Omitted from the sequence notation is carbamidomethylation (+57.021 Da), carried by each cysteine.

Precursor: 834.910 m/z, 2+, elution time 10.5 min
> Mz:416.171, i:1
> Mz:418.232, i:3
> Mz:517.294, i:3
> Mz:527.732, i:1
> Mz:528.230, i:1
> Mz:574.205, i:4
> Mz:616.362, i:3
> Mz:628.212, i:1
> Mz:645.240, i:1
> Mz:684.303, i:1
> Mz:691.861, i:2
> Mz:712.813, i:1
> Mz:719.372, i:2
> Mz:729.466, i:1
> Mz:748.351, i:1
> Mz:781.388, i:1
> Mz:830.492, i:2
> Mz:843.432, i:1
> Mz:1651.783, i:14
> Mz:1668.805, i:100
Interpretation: CAGGNNAGHTIVVDGVK (0.90)
PTMs: only the fixed ones | Molecular formula: C68H113N23O24S | Monoisotopic mass: 1667.8050 Da | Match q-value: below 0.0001 | Source protein: Adenylosuccinate synthetase (ADE12, P80210) | Order not fixed by the main ion series: C1-A2, G3-N6, G8-H9, T10-I11, D14-K17
Assigned peaks: {"418.232": "y4", "517.294": "y5", "574.205": "b6", "616.362": "y6", "628.212": "b7-17", "645.240": "b7", "719.372": "y15^2", "830.492": "y8", "1668.805": "p"}

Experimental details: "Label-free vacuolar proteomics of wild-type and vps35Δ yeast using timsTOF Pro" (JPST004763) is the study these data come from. The specimen is from Saccharomyces cerevisiae. Experimental condition: strain: BY4741; material: isolated vacuoles; genotype: vps35 deletion; time: stationary phase. The protease here was trypsin. Which instrument? timsTOF Pro.